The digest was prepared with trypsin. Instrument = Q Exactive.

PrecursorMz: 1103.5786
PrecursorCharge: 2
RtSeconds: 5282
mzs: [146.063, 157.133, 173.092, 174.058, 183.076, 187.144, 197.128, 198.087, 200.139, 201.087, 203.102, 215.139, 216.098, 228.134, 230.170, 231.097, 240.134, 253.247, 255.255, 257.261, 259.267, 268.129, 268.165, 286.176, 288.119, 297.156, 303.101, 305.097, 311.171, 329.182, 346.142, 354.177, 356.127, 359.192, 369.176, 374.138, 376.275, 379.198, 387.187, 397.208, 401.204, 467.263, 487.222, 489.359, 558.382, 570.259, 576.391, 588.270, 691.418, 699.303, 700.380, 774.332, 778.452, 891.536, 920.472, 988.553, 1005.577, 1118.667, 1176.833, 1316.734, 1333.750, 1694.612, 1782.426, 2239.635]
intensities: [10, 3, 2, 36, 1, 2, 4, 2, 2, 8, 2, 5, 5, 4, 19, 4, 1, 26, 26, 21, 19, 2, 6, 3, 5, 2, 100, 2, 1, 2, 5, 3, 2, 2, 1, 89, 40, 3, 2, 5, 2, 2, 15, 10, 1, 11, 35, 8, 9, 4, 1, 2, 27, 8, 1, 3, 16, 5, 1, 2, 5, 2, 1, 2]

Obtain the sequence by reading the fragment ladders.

The neutral mass of the precursor (m/z 1103.5786, 2+) is 2205.143 Da.

In the y series, reading runs from the C-terminus and begins at water plus a proton (19.018):
y1 376.275: +357.257 = K(+229.16)
y2 489.359: +113.084 = L/I
y3 576.391: +87.032 = S
y4 691.418: +115.027 = D
y5 778.452: +87.034 = S
y6 891.536: +113.084 = L/I
y7 1005.577: +114.041 = N
y8 1118.667: +113.090 = L/I
y10 1333.750: +215.083 = maybe N + T, or Q + S; order not shown
Beyond the last y ion, up to the whole peptide (MH+): 872.40 = an unresolved gap

Start at 1.007 (a proton) and follow the b series from the N-terminus:
b1 174.058: +173.051 = M with the terminal +42.01
b2 303.101: +129.043 = E
b3 374.138: +71.037 = A
b4 487.222: +113.084 = L/I
b5 588.270: +101.048 = T
b(n) 774.332: +186.062 = maybe W, or A + D, or E + G; order not shown

From b 774.332, y 1333.750 and the neutral mass: 99.08 = V

The steps fix (+42.01)-MEALT(186.062 Da)V(215.083 Da)LNLSDSLK(+229.16), where a mass stands for residues that they leave open. L = Leu or Ile.

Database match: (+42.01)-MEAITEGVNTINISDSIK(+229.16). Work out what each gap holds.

The gap of 186.062 is EG, calculated 186.064.
The gap of 215.083 is NT, calculated 215.091.
Peptide mass: 2205.140 Da (calculated).

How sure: 99%
Peak labels:
y1 376.275
y2 489.359
y3 576.391
y4 691.418
y5 778.452
y6 891.536
y7 1005.577
y8 1118.667
y10 1333.750
b1 174.058
b2 303.101
b3 374.138
b4 487.222
b5 588.270
b7 774.332
y3-H2O 558.382
y7-NH3 988.553
y10-NH3 1316.734
b3-H2O 356.127
b5-H2O 570.259
b6-H2O 699.303
a1 146.063
a3 346.142
EA-CO internal 173.092
EA-H2O internal 183.076
IT-CO internal 187.144
IT-H2O internal 197.128
NT-H2O internal 198.087
IN-CO internal 200.139
EA internal 201.087
TE-CO internal 203.102
IT internal 215.139
NT internal 216.098
IN internal 228.134
TE internal 231.097
AIT-H2O internal 268.165
AIT internal 286.176
TEG internal 288.119
NTI-H2O internal 311.171
NTI internal 329.182
TEGV internal 387.187
ITEG internal 401.204
tag ion 230.170